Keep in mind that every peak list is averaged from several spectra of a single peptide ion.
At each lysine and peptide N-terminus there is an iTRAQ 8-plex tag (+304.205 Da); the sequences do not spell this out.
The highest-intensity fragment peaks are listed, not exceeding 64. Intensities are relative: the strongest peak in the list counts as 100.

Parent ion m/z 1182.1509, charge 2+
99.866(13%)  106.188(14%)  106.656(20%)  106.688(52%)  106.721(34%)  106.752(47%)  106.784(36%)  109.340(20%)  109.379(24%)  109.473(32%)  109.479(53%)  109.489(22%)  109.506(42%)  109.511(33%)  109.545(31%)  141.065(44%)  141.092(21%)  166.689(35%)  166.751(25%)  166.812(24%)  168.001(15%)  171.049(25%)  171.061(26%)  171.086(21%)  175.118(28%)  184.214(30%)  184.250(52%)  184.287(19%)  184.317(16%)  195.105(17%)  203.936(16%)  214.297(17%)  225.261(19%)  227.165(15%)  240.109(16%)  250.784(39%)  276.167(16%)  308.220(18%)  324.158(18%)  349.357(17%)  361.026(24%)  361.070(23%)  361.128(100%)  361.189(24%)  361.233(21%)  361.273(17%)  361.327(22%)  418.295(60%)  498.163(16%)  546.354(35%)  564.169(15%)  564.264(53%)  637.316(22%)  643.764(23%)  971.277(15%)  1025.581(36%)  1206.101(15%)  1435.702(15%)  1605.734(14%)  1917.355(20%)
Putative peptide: IQVGVFSATMPPEALEITR - fairly confident
Chemical formula: C99[13C]7H175N26[15N]O31S
Bonds covered: 4 of 18
Peak assignments: 175.12 y1, 276.17 y2, 418.30 b1, 546.35 b2

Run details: Taxon: Arabidopsis thaliana. Fragmentation: HCD.